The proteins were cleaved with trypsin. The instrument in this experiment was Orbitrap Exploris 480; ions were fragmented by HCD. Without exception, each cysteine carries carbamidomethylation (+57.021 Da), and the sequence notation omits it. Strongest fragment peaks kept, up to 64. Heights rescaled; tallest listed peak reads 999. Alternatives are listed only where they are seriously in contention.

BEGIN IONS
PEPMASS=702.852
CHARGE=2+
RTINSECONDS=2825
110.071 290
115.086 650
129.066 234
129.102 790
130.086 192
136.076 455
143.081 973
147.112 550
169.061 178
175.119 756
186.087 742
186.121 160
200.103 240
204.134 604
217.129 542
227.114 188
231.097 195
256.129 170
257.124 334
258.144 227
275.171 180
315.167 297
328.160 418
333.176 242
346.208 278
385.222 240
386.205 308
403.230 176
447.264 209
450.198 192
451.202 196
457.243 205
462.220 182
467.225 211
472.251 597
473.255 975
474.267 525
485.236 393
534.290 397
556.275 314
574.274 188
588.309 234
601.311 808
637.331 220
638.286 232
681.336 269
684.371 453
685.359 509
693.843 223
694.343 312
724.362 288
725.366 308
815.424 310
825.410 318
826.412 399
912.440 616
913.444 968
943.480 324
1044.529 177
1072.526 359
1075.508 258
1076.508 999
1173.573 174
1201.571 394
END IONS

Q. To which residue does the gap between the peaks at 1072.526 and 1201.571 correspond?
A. Measured gap 129.045 versus residue mass 129.043: a match to glutamate (E).

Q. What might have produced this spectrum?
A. TREVTDLQEEGK
Estimated confidence: 99%

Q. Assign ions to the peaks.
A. y1-H2O+ (129.102) | y1-NH3+ (130.086) | y1+ (147.112) | y2+ (204.134) | y3-H2O+ (315.167) | y3+ (333.176) | y4+ (462.220) | b8++ (472.251) | y10++ (574.274) | y6-H2O+ (685.359) | precursor-H2O++ (693.843) | precursor-NH3++ (694.343) | b7+ (815.424) | b8+ (943.480) | a9+ (1044.529) | b9+ (1072.526) | a10+ (1173.573) | b10+ (1201.571)